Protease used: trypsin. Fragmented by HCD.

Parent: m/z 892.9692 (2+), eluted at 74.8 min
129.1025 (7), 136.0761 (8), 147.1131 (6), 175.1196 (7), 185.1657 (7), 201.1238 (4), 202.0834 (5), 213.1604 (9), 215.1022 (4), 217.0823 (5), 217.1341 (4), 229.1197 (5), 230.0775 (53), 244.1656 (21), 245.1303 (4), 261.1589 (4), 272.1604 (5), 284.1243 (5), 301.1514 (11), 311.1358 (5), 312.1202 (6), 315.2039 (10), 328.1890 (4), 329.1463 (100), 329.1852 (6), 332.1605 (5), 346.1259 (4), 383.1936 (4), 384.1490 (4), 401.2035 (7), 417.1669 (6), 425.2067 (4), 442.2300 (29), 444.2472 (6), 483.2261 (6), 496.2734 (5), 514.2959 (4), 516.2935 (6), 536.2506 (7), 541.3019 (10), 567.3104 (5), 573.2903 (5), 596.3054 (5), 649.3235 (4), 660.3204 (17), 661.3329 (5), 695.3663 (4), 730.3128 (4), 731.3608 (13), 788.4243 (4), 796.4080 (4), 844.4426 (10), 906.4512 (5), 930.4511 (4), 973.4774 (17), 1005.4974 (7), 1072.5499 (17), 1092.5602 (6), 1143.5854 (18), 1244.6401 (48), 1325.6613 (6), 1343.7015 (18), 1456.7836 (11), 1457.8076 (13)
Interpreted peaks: 147.1131: y1, 244.1656: y2, 315.2039: y3, 444.2472: y4, 573.2903: y5, 660.3204: y6, 731.3608: y7, 844.4426: y8, 973.4774: y9, 1072.5499: y10, 1143.5854: y11, 1244.6401: y12, 1343.7015: y13, 1456.7836: y14, 230.0775: b2, 329.1463: b3, 442.2300: b4, 541.3019: b5, 129.1025: y1-H2O, 311.1358: b3-H2O, 312.1202: b3-NH3, 425.2067: b4-NH3, 695.3663: b7-H2O, 202.0834: a2, 301.1514: a3, 185.1657: int(VL-CO), 201.1238: int(VT), 213.1604: int(VL), 215.1022: int(DV), 217.0823: int(SE), 229.1197: int(VE), 272.1604: int(VTA), 328.1890: int(DVL), 346.1259: int(SEE), 401.2035: int(TAVE)
Possible sequences:
#1 NDVLVTAVELASEEAPK	99%
PTMs: none; Bond coverage: 15 of 16